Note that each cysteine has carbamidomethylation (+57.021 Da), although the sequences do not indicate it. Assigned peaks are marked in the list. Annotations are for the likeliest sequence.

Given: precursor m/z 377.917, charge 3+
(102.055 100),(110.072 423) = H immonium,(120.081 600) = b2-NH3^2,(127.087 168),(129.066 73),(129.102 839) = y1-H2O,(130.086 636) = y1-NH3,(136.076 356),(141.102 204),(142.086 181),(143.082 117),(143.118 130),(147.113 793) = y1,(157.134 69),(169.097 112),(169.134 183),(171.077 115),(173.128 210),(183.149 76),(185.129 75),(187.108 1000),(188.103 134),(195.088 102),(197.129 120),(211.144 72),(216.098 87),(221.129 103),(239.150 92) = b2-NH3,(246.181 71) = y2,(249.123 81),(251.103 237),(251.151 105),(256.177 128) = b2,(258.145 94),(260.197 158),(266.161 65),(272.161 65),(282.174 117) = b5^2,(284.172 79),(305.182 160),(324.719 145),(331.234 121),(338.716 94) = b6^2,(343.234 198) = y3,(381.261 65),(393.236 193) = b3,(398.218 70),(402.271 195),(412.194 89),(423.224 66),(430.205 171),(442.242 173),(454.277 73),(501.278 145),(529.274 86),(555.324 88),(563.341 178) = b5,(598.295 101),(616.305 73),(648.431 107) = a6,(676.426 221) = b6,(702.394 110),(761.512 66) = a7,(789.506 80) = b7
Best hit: VRHIGLIPVK
Conf.: 0.99
Mods: none
Source protein: Harmonin (Ush1c, Q9ES64)
Species: Mus musculus
Measured neutral mass: 1130.729 Da
Residues the ladder does not order: V1-R2, I4-G5
Probable co-eluting peptide: ERSGVSLAALK (3+, m/z 377.56): y2 260.197, y3 331.234, y4 402.271, b4 430.205, b5 529.274, b6 616.305

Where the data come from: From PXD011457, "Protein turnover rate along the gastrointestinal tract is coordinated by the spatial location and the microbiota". Species of origin: Mus musculus. Sample conditions: fraction: SAX fraction pH 11. The protease used was trypsin. Fragmentation: HCD.